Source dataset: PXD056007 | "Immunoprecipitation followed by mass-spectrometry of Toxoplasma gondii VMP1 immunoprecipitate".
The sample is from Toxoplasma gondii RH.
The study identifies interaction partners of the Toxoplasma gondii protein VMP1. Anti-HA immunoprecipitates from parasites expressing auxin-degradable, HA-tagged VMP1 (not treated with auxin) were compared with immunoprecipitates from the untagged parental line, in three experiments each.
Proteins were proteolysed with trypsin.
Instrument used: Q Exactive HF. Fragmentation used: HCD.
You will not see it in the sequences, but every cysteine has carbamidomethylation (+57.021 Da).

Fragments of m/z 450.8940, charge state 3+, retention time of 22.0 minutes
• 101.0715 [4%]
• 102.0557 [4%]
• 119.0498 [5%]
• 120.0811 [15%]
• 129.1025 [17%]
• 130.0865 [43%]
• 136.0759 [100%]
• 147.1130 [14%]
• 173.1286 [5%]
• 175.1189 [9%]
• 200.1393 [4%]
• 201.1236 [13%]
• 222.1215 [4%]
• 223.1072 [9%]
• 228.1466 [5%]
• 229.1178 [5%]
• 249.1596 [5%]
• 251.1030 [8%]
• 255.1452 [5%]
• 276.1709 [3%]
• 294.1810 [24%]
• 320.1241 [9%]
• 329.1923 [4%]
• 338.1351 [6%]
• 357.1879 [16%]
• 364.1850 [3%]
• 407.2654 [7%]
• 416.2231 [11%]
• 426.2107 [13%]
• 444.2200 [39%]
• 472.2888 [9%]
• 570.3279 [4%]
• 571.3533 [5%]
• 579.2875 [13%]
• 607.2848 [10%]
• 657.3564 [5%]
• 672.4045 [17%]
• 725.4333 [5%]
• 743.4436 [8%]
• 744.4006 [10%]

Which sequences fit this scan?
RAESYSSYIFK
Estimated confidence: very strong

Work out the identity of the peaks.
147.1130 is y1 | 294.1810 is y2 | 407.2654 is y3 | 570.3279 is y4 | 657.3564 is y5 | 228.1466 is b2 | 357.1879 is b3 | 444.2200 is b4 | 607.2848 is b5 | 129.1025 is y1-H2O | 130.0865 is y1-NH3 | 276.1709 is y2-H2O | 364.1850 is y6-NH3^2 | 426.2107 is b4-H2O | 329.1923 is a3 | 416.2231 is a4 | 579.2875 is a5 | 223.1072 is int. SY-CO | 251.1030 is int. SY | 320.1241 is int. SYS-H2O | 338.1351 is int. SYS | 102.0557 is E immonium | 120.0811 is F immonium | 136.0759 is Y immonium

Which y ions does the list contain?
y1, y2, y3, y4 and y5.

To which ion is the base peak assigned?
The signal at m/z 136.0759 is annotated Y immonium: the immonium ion of tyrosine.